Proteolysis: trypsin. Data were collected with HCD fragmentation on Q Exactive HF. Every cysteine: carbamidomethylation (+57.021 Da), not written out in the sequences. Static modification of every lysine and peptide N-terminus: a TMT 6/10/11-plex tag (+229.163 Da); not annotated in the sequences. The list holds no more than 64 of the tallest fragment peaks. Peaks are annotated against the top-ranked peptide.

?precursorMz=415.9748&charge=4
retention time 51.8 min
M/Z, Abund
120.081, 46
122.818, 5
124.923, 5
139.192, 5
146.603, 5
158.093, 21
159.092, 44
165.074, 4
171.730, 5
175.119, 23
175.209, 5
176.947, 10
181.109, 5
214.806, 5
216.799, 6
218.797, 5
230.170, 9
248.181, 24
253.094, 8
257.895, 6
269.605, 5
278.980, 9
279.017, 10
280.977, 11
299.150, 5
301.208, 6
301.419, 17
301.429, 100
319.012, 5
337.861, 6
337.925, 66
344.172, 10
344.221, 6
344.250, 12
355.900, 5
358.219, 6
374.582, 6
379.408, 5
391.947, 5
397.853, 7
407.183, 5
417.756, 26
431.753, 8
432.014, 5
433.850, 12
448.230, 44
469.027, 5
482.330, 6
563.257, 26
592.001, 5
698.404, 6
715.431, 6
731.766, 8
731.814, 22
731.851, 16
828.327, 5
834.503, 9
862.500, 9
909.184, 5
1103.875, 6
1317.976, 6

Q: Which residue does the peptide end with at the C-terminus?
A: Arginine [R].

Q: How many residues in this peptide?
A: Peptide length = 11 residues.

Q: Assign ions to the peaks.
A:
175.119,y1 +R
448.230,y3 +SW
563.257,y4 +D
715.431,b4
358.219,b4 2+
862.500,b5 +F
431.753,b5 2+
158.093,y1-NH3
344.172,y2-NH3
482.330,b2-NH3
698.404,b4-NH3
834.503,a5
120.081,imm. F
159.092,imm. W
230.170,intact tag

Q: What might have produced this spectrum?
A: RLESFVHDSWR
Match confidence: 0.98

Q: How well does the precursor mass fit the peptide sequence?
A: The calculated m/z is 415.9744, so the error is +1.0 ppm.